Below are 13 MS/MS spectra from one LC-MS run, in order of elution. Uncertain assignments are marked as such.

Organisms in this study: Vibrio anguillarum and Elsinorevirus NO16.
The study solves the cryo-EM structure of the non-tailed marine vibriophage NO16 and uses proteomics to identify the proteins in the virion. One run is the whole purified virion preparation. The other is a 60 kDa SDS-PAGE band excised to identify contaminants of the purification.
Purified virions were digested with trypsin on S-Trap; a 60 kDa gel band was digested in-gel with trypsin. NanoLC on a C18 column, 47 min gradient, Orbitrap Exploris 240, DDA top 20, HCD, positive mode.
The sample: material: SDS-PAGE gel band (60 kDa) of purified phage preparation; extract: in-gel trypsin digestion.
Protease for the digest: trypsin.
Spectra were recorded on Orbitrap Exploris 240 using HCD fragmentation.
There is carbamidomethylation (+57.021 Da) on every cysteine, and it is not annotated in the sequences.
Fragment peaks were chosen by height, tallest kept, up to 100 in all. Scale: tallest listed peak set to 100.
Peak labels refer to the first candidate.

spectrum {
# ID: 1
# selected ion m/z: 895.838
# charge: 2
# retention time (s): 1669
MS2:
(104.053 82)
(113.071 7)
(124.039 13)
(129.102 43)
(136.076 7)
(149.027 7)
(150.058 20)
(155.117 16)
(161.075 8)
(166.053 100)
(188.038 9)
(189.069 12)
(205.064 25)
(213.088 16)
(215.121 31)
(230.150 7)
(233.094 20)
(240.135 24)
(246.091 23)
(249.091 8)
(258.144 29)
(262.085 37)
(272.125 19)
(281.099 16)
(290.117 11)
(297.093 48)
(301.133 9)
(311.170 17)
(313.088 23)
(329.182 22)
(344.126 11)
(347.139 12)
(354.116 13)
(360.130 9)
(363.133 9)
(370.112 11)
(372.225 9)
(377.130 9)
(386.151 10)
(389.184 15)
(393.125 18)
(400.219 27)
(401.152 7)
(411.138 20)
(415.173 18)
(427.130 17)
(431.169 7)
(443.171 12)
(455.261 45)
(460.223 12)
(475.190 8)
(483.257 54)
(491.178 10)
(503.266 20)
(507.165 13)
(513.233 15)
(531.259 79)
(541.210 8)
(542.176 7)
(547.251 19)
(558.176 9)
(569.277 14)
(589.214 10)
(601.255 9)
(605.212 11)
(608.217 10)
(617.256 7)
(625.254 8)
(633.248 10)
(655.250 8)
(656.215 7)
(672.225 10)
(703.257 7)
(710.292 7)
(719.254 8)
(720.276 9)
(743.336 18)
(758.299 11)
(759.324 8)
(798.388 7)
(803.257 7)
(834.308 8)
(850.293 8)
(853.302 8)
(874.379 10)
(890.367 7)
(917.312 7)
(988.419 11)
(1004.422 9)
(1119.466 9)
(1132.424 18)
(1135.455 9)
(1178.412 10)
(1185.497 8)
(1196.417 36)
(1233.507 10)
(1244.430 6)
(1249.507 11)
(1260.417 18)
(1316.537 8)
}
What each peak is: y1+ 166.053 | y2+ 297.093 | y3+ 354.116 | y4+ 411.138 | y5+ 542.176 | y7+ 656.215 | y8+ 803.257 | y13+ 1260.417 | b2+ 258.144 | b3+ 329.182 | b4+ 400.219 | b5+ 531.259 | b7+ 743.336 | b8+ 874.379 | b10+ 988.419 | b11+ 1135.455 | b13+ 1249.507 | b13++ 625.254 | y2-CH4SO+ 233.094 | y3-CH4SO+ 290.117 | y4-CH4SO+ 347.139 | y4-H2O+ 393.125 | y10-CH4SO+ 853.302 | y13-CH4SO+ 1196.417 | b2-H2O+ 240.135 | b3-H2O+ 311.170 | b13-CH4SO+ 1185.497 | b14-CH4SO+ 1316.537 | a2+ 230.150 | a4+ 372.225 | a5+ 503.266 | int MGG 246.091 | int GGM[Oxidation] 262.085 | int EAA 272.125 | int MPD 344.126 | int MGGM 377.130 | int PDMG 401.152 | immonium M 104.053
Possible peptides:
1) KEAAMPDMGGM[Oxidation]GGMGGMM[Oxidation] | 80%
2) KEAAMPDMGGMGGM[Oxidation]GGMM[Oxidation] | 10%
The fragments leave the site open.

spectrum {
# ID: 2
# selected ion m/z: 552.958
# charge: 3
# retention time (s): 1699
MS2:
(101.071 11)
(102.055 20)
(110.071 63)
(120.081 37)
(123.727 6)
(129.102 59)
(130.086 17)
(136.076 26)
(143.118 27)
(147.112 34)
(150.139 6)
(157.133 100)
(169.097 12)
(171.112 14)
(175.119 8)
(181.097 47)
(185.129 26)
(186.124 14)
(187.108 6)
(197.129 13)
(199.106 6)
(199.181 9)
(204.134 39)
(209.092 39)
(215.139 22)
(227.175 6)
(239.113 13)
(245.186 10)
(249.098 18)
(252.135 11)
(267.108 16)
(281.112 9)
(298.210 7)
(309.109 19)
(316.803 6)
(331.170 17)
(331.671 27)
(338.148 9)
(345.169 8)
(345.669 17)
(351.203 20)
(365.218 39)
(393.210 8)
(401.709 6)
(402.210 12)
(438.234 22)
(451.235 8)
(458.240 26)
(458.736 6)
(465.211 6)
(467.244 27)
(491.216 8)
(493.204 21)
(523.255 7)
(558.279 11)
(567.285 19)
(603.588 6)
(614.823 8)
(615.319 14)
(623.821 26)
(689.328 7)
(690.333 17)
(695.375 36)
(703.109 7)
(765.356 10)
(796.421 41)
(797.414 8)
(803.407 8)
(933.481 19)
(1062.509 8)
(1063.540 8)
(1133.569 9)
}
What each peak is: y1+ 147.112 | y2+ 204.134 | y3+ 351.203 | y4+ 438.234 | y7+ 695.375 | y8+ 796.421 | y9+ 933.481 | y9++ 467.244 | y10+ 1062.509 | y11+ 1133.569 | y11++ 567.285 | y12++ 623.821 | y1-H2O+ 129.102 | y1-NH3+ 130.086 | y2-H2O+ 186.124 | y2-NH3+ 187.108 | y9-H2O++ 458.240 | y9-NH3++ 458.736 | y10-NH3++ 523.255 | y11-H2O++ 558.279 | y12-H2O++ 614.823 | y12-NH3++ 615.319 | b2-H2O+ 209.092 | b4-H2O+ 393.210 | a1+ 102.055 | a2+ 199.106 | int AI-CO 157.133 | int PA 169.097 | int AI 185.129 | int IL-CO 199.181 | int IL 227.175 | int HT 239.113 | int EH-H2O 249.098 | int EH 267.108 | int AEH 338.148 | immonium H 110.071 | immonium F 120.081
Possible peptides:
1) EPAILAEHTGTVSFGK | 99%
Modifications: none; Elemental formula: C74H117N19O24; Matched intensity: 64%

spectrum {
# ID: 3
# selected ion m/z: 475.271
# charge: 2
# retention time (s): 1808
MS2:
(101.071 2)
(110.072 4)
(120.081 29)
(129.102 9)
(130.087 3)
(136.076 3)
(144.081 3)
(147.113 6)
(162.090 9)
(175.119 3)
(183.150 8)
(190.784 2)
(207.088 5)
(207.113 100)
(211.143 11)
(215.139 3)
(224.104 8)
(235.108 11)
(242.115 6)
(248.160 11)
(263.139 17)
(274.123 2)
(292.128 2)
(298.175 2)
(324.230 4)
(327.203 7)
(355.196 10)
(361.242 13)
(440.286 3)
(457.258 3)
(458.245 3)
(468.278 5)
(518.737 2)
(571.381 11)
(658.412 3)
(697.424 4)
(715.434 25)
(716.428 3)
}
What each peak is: y1+ 147.113 | y2+ 248.160 | y3+ 361.242 | y5+ 571.381 | y6+ 658.412 | y7+ 715.434 | b2+ 235.108 | b3+ 292.128 | y1-H2O+ 129.102 | y1-NH3+ 130.087 | y7-H2O+ 697.424 | a2+ 207.113 | int PI-CO 183.150 | int PI 211.143 | int IT 215.139 | int GSP-H2O 224.104 | int GSP 242.115 | int SPI 298.175 | int PII 324.230 | int GSPI 355.196 | immonium F 120.081
Possible peptides:
1) SFGSPIITK | 99%
Modifications: none; Elemental formula: C44H72N10O13; Matched intensity: 78%

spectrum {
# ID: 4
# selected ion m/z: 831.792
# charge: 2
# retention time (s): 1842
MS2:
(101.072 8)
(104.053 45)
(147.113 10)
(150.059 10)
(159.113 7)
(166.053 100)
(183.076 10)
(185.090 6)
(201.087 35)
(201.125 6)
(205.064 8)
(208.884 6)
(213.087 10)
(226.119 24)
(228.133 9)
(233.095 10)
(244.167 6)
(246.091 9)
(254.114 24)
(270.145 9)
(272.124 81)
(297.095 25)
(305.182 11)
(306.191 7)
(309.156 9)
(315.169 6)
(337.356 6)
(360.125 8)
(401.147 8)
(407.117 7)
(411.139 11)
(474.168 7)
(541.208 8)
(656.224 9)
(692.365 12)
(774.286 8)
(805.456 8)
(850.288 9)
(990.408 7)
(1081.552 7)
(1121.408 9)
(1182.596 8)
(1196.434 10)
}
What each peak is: y1+ 166.053 | y2+ 297.095 | y4+ 411.139 | y7+ 656.224 | b2+ 201.087 | b3+ 272.124 | b12+ 1121.408 | y2-CH4SO+ 233.095 | b2-H2O+ 183.076 | b3-H2O+ 254.114 | int M[Oxidation]G 205.064 | int PD 213.087 | int GGM 246.091 | int PDM[Oxidation] 360.125 | int PDM[Oxidation]GG 474.168 | immonium M 104.053
Possible peptides:
1) EAAMPDM[Oxidation]GGMGGMGGMM[Oxidation] | 30%
2) EAAMPDMGGM[Oxidation]GGMGGMM[Oxidation] | 25%
3) EAAM[Oxidation]PDMGGMGGMGGMM[Oxidation] | 15%
4) EAAMPDM[Oxidation]GGMGGMGGM[Oxidation]M | 5%
The fragments leave the site open.

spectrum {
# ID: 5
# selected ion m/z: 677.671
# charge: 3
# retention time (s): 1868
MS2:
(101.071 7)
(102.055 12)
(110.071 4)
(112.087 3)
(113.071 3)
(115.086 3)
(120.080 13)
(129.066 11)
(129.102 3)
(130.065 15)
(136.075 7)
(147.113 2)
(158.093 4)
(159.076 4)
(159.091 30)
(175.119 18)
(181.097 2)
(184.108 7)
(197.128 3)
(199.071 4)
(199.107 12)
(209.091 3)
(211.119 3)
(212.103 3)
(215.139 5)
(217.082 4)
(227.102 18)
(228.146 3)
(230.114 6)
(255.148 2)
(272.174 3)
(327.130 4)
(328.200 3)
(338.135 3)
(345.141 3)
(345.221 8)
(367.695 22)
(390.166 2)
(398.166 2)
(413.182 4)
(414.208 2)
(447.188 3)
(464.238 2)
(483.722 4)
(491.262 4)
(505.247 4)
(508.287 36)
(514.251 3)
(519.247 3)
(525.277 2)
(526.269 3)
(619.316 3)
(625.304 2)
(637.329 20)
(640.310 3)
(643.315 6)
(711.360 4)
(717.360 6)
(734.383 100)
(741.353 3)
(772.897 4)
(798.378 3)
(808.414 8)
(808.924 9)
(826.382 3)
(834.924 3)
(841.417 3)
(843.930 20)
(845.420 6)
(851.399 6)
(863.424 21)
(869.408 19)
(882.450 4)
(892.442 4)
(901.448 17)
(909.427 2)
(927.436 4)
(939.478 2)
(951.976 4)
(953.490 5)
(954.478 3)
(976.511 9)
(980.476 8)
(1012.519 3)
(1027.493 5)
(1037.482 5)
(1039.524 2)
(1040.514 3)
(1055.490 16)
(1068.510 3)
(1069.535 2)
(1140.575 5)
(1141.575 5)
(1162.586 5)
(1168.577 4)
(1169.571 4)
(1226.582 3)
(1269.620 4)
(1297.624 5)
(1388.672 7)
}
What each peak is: y1+ 175.119 | y3+ 345.221 | y4+ 508.287 | y5+ 637.329 | y6+ 734.383 | y6++ 367.695 | y7+ 863.424 | y8+ 976.511 | y9+ 1162.586 | y11+ 1388.672 | y12++ 772.897 | y13++ 808.414 | y14++ 843.930 | y15++ 901.448 | y16++ 951.976 | y17++ 980.476 | b2+ 129.066 | b3+ 230.114 | b4+ 345.141 | b7+ 643.315 | b9+ 869.408 | b10+ 1055.490 | b11+ 1168.577 | b12+ 1297.624 | y1-NH3+ 158.093 | y3-NH3+ 328.200 | y4-NH3+ 491.262 | y5-H2O+ 619.316 | y6-NH3+ 717.360 | y7-H2O+ 845.420 | y14-H2O++ 834.924 | y15-H2O++ 892.442 | b3-H2O+ 212.103 | b4-H2O+ 327.130 | b5-H2O+ 398.166 | b7-H2O+ 625.304 | b9-H2O+ 851.399 | b10-H2O+ 1037.482 | b10-H2O++ 519.247 | b12-H2O++ 640.310 | a2+ 101.071 | a9+ 841.417 | a10+ 1027.493 | a11+ 1140.575 | a12+ 1269.620 | int GT 159.076 | int TD-H2O 199.071 | int PE-CO 199.107 | int PE-H2O 209.091 | int TD 217.082 | int PE 227.102 | int AR 228.146 | int PEY 390.166 | int PEW 413.182 | int DAAR 414.208 | int PEYG 447.188 | int PEWL 526.269 | immonium E 102.055 | immonium R-NH3 112.087 | immonium Y 136.075 | immonium W 159.091 | a11+ isotope 1141.575 | b11+ isotope 1169.571
Possible peptides:
1) AGTDAARPEWLEPEYGIR | 99%
Modifications: none; Elemental formula: C90H135N25O29; Matched intensity: 80%

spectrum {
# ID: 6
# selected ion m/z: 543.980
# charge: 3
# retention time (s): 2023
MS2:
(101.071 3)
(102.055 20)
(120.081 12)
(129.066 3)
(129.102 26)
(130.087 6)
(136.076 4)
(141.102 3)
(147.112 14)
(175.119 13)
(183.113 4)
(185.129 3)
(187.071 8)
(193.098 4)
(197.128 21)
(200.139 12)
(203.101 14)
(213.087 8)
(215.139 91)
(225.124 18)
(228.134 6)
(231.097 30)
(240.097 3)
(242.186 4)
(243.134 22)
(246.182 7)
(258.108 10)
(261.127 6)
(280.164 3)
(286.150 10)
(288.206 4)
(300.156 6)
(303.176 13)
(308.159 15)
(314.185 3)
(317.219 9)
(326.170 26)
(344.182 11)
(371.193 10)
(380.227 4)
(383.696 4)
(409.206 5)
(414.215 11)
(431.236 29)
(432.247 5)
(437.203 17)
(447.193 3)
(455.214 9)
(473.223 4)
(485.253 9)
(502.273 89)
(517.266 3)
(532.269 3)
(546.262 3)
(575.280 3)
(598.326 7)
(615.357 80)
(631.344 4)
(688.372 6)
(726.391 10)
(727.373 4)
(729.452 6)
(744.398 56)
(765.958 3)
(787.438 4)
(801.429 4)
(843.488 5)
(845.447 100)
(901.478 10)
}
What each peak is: y1+ 147.112 | y2+ 246.182 | y3+ 317.219 | y4+ 432.247 | y7+ 729.452 | y8+ 843.488 | b2+ 242.186 | b5+ 631.344 | b6+ 688.372 | b7+ 787.438 | b8+ 901.478 | y1-H2O+ 129.102 | y1-NH3+ 130.087 | immonium E 102.055
Possible peptides:
1) IKM[Oxidation]LEGVNILADAVK | 90%
Modifications: oxidation on M3; Elemental formula: C72H128N18O22S; Matched intensity: 13%
Probable second peptide in the scan: ELTELAQQR, 2+, precursor 544.29. Ions: y1+ 175.119 | b2+ 243.134 | y2+ 303.176 | b3+ 344.182 | y3+ 431.236 | b4+ 473.223 | y4+ 502.273 | y5+ 615.357 | y6+ 744.398 | y7+ 845.447

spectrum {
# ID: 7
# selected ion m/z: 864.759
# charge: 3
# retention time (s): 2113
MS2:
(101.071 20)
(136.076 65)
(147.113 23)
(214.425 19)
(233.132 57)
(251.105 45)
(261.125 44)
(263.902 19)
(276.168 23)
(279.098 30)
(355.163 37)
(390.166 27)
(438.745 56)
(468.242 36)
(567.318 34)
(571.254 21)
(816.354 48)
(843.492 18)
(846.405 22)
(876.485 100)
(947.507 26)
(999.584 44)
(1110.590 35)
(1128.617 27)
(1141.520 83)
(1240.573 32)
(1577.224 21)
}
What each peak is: y1+ 147.113 | y8+ 876.485 | y8++ 438.745 | y10+ 1110.590 | b2+ 279.098 | b7+ 816.354 | b10+ 1141.520 | b11+ 1240.573 | a2+ 251.105 | int PAGE 355.163 | int PAGEIV 567.318 | immonium Q 101.071 | immonium Y 136.076
Possible peptides:
1) DYLEAHSPIDVNQYAPAGEIVYK | 90%
Modifications: none; Elemental formula: C118H174N28O38; Matched intensity: 60%

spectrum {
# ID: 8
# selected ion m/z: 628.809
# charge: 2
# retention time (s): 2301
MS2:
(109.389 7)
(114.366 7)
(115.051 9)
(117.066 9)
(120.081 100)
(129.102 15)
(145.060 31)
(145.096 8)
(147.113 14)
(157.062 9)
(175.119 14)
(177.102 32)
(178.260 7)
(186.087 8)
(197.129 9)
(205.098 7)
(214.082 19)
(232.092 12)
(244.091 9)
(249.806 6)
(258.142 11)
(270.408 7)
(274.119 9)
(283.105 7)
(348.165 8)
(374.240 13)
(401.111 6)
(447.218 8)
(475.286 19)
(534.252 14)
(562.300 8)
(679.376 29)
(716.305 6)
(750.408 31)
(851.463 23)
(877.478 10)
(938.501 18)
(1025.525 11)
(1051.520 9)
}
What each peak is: y1+ 147.113 | y4+ 374.240 | y5+ 475.286 | y7+ 679.376 | y8+ 750.408 | y9+ 851.463 | y10+ 938.501 | y11+ 1025.525 | b2+ 145.060 | b3+ 232.092 | y1-H2O+ 129.102 | b3-H2O+ 214.082 | a2+ 117.066 | int GG 115.051 | int GF-CO 177.102 | int GF 205.098 | immonium F 120.081
Possible peptides:
1) SGSSSTAGFTGGIK | 99%
Modifications: none; Elemental formula: C52H85N15O21; Matched intensity: 68%

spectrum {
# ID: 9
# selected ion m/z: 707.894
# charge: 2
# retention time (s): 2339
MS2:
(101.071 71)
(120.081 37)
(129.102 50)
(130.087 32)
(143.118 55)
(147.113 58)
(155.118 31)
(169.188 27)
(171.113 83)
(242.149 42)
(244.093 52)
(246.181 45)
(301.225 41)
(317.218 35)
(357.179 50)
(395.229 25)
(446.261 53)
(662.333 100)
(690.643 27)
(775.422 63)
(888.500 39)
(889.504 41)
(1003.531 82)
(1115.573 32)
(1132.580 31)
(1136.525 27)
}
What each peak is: y1+ 147.113 | y2+ 246.181 | y3+ 317.218 | y4+ 446.261 | y6+ 662.333 | y7+ 775.422 | y8+ 888.500 | y9+ 1003.531 | b2+ 171.113 | y1-H2O+ 129.102 | y1-NH3+ 130.087 | b4-NH3+ 395.229 | a2+ 143.118 | int LQ 242.149 | int QD 244.093 | int LQD 357.179 | immonium Q 101.071 | y8+ isotope 889.504
Possible peptides:
1) LGLQDLLTDEAVK | 99%
Modifications: none; Elemental formula: C62H107N15O22; Matched intensity: 80%

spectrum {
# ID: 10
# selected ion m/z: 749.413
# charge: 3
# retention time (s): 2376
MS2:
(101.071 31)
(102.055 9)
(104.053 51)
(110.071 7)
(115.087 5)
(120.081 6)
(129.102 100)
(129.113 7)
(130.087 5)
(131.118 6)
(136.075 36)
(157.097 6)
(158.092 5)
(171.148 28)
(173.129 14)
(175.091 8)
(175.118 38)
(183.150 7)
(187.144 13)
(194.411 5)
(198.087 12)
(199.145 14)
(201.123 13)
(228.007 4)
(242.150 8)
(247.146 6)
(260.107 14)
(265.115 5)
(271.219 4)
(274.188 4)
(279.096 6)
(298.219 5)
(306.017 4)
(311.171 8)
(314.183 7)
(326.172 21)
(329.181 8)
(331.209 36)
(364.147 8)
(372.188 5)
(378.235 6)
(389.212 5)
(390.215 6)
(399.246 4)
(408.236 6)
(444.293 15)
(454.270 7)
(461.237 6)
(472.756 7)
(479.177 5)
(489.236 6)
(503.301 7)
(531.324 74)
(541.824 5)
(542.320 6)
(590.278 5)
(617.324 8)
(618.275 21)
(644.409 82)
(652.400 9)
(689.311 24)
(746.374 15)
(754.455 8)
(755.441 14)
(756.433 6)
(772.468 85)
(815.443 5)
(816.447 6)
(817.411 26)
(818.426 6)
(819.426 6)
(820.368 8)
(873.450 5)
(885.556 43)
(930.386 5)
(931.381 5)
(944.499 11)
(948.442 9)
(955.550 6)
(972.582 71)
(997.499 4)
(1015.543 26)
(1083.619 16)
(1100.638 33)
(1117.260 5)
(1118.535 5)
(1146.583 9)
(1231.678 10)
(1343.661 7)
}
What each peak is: y1+ 175.118 | y2+ 274.188 | y3+ 331.209 | y4+ 444.293 | y5+ 531.324 | y6+ 644.409 | y7+ 772.468 | y8+ 885.556 | y9+ 972.582 | y10+ 1100.638 | y11+ 1231.678 | b2+ 199.145 | b6+ 652.400 | b7++ 408.236 | b8+ 944.499 | b8++ 472.756 | b9+ 1015.543 | b10+ 1146.583 | y1-NH3+ 158.092 | y3-NH3+ 314.183 | y7-H2O+ 754.455 | y7-NH3+ 755.441 | y9-NH3+ 955.550 | y10-NH3+ 1083.619 | y10-H2O++ 541.824 | b12-H2O+ 1343.661 | a2+ 171.148 | int GV-CO 129.102 | int GV 157.097 | int SL-CO 173.129 | int SL 201.123 | int LQ 242.150 | int MQ 260.107 | int DY 279.096 | int QSL-H2O 311.171 | int PLD 326.172 | int QSL 329.181 | int YEA 364.147 | int DYEA 479.177 | int PLDY 489.236 | int PLDYE 618.275 | int PLDYEA 689.311 | immonium Q 101.071 | immonium E 102.055 | immonium M 104.053 | immonium R 129.113 | immonium Y 136.075
Possible peptides:
1) VVKPLDYEAMQSLQLSIGVR | 99%
Modifications: none; Elemental formula: C100H168N26O30S; Matched intensity: 79%

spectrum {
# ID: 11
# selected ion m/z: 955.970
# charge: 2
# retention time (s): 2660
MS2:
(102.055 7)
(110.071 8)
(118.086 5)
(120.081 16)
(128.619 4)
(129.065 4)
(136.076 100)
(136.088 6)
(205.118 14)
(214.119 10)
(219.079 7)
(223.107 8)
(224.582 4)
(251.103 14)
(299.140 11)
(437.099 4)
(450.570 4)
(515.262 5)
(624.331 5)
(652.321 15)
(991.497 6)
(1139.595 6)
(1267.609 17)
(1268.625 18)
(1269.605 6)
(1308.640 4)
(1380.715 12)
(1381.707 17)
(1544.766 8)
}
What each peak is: y1+ 118.086 | y2+ 205.118 | b2+ 214.119 | b5+ 515.262 | b6+ 652.321 | b9+ 991.497 | b11+ 1267.609 | int YS-CO 223.107 | int YS 251.103 | immonium E 102.055 | immonium H 110.071 | immonium F 120.081 | immonium Y 136.076
Possible peptides:
1) VNMAVHPLEFELYYSV | 99%
Modifications: none; Elemental formula: C90H131N19O25S; Matched intensity: 65%

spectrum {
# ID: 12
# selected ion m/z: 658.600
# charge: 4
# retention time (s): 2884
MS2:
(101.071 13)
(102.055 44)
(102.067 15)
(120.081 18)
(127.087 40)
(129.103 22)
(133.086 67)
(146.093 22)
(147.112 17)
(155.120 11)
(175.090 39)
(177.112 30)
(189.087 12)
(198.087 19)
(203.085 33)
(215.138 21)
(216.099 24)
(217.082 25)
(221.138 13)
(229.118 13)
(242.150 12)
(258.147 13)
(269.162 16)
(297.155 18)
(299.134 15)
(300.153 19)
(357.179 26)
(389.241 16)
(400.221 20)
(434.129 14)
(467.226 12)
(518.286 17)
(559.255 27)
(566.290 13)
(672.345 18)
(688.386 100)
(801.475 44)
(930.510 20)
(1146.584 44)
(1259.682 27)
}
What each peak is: y1+ 147.112 | y3+ 389.241 | y4+ 518.286 | y6+ 688.386 | y7+ 801.475 | y8+ 930.510 | y10+ 1146.584 | y11+ 1259.682 | b2+ 203.085 | b5+ 559.255 | b6+ 672.345 | y1-H2O+ 129.103 | y2-H2O+ 258.147 | a2+ 175.090 | int SE-CO 189.087 | int TGG-H2O 198.087 | int TL 215.138 | int TGG 216.099 | int SE 217.082 | int DI 229.118 | int LQ 242.150 | int DIA 300.153 | int LQD 357.179 | immonium Q 101.071 | immonium E 102.055
Possible peptides:
1) AMLQDIATLTGGTVISEEIGLELEK | 90%
Modifications: none; Elemental formula: C114H195N27O41S; Matched intensity: 67%

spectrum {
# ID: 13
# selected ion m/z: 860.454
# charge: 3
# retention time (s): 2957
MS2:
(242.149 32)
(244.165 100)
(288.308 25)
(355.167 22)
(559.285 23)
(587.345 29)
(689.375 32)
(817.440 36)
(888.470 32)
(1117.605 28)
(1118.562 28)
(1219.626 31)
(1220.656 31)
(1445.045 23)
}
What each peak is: y2+ 244.165 | y5+ 587.345 | y7+ 817.440 | y8+ 888.470 | y10+ 1118.562 | y11+ 1219.626 | b7+ 689.375 | int LQ 242.149
Possible peptides:
1) SALQFAASVAGLMITTEAMVTELPK | 90%
Modifications: none; Elemental formula: C114H191N27O36S2; Matched intensity: 68%